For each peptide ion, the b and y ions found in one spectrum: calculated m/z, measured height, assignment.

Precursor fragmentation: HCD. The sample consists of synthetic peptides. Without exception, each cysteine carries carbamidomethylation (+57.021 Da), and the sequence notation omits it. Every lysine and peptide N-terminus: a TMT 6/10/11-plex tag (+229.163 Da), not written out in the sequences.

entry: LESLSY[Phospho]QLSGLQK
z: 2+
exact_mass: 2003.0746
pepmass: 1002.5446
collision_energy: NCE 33
mass: [343.254, 376.276, 472.297, 504.334, 559.329, 617.418, 672.413, 674.440, 759.445, 761.472, 874.556, 1130.533, 1243.617, 1245.644, 1330.649, 1332.676, 1445.760, 1500.755, 1532.792, 1628.813, 1661.835]
ab: [53, 100, 77, 46, 46, 16, 54, 43, 25, 59, 30, 24, 27, 16, 5, 43, 11, 16, 25, 13, 6]
assignment: ["b1+", "y1+", "b2+", "y2+", "b3+", "y3+", "b4+", "y4+", "b5+", "y5+", "y6+", "b7+", "b8+", "y8+", "b9+", "y9+", "y10+", "b11+", "y11+", "b12+", "y12+"]

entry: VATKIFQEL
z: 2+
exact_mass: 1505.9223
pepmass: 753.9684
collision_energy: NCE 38
mass: [132.102, 261.145, 329.239, 389.203, 400.276, 429.794, 486.336, 501.323, 536.271, 559.871, 623.900, 688.421, 858.581, 971.665, 1006.613, 1107.661, 1118.734, 1178.698, 1246.792]
ab: [6, 1, 71, 3, 33, 66, 80, 16, 2, 83, 100, 90, 10, 8, 8, 12, 5, 29, 2]
assignment: ["y1+", "y2+", "b1+", "y3+", "b2+", "b4++", "b5++", "b3+", "y4+", "b6++", "b7++", "b8++", "b4+", "b5+", "y6+", "y7+", "b6+", "y8+", "b7+"]

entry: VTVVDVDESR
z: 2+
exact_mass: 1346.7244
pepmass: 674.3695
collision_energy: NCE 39
mass: [175.119, 262.151, 329.239, 391.194, 430.286, 506.221, 529.355, 605.289, 628.423, 720.316, 743.450, 819.384, 842.518, 918.453, 957.545, 1019.500, 1086.588]
ab: [39, 100, 53, 100, 41, 8, 45, 82, 22, 10, 90, 11, 9, 11, 37, 37, 10]
assignment: ["y1+", "y2+", "b1+", "y3+", "b2+", "y4+", "b3+", "y5+", "b4+", "y6+", "b5+", "y7+", "b6+", "y8+", "b7+", "y9+", "b8+"]

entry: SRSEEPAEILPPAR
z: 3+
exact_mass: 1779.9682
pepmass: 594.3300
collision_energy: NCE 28
mass: [175.119, 220.634, 277.176, 280.671, 343.209, 345.193, 409.714, 440.262, 458.240, 482.285, 493.759, 553.346, 558.280, 614.822, 666.430, 671.364, 719.891, 795.472, 803.936, 818.421, 866.509, 963.562, 1092.605, 1115.553, 1228.637, 1341.721]
ab: [27, 13, 2, 3, 5, 18, 100, 76, 10, 6, 16, 30, 76, 81, 22, 87, 7, 8, 12, 4, 3, 31, 4, 5, 4, 3]
assignment: ["y1+", "y4++", "y5++", "b3++", "y3+", "b4++", "b5++", "y4+", "b6++", "y9++", "b7++", "y5+", "b8++", "b9++", "y6+", "b10++", "b11++", "y7+", "b13++", "b5+", "y8+", "y9+", "y10+", "b8+", "b9+", "b10+"]

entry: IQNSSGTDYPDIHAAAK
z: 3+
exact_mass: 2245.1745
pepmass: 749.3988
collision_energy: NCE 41
mass: [343.254, 363.727, 376.276, 420.269, 447.313, 471.313, 518.350, 526.309, 585.356, 589.387, 607.840, 672.388, 726.446, 759.420, 816.441, 839.530, 917.489, 954.557, 1032.516, 1051.610, 1195.579, 1407.659, 1520.743]
ab: [33, 20, 44, 1, 42, 29, 84, 2, 24, 100, 1, 20, 25, 16, 12, 5, 8, 3, 74, 5, 13, 17, 2]
assignment: ["b1+", "y5++", "y1+", "y6++", "y2+", "b2+", "y3+", "y8++", "b3+", "y4+", "y9++", "b4+", "y5+", "b5+", "b6+", "y6+", "b7+", "y7+", "b8+", "y8+", "b9+", "b11+", "b12+"]

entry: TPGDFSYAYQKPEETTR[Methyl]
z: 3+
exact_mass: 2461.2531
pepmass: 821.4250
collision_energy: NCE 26
mass: [189.135, 331.218, 391.230, 520.273, 552.317, 600.319, 616.346, 697.878, 733.396, 746.368, 747.387, 814.928, 834.419, 858.444, 858.953, 931.978, 972.001, 1036.522, 1066.529, 1068.520, 1103.626, 1137.570]
ab: [21, 100, 12, 15, 12, 38, 5, 11, 8, 39, 24, 5, 7, 7, 57, 31, 4, 7, 48, 16, 5, 5]
assignment: ["y1+", "b1+", "y3+", "y4+", "y7++", "b4+", "y8++", "y9++", "y10++", "y6+", "b5+", "y11++", "b6+", "y12++", "b11++", "y13++", "b13++", "b14++", "y16++", "b8+", "y7+", "b16++"]

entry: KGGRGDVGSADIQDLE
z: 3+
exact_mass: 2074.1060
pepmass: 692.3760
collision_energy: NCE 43
mass: [148.060, 261.145, 294.218, 429.290, 457.800, 515.314, 564.848, 587.428, 593.359, 636.875, 672.393, 729.907, 786.449, 850.478, 907.992, 1458.807]
ab: [16, 7, 2, 4, 1, 29, 1, 3, 4, 8, 8, 100, 3, 2, 4, 1]
assignment: ["y1+", "y2+", "b1++", "b4++", "b5++", "b6++", "b7++", "b1+", "b8++", "b9++", "b10++", "b11++", "b12++", "b13++", "b14++", "b11+"]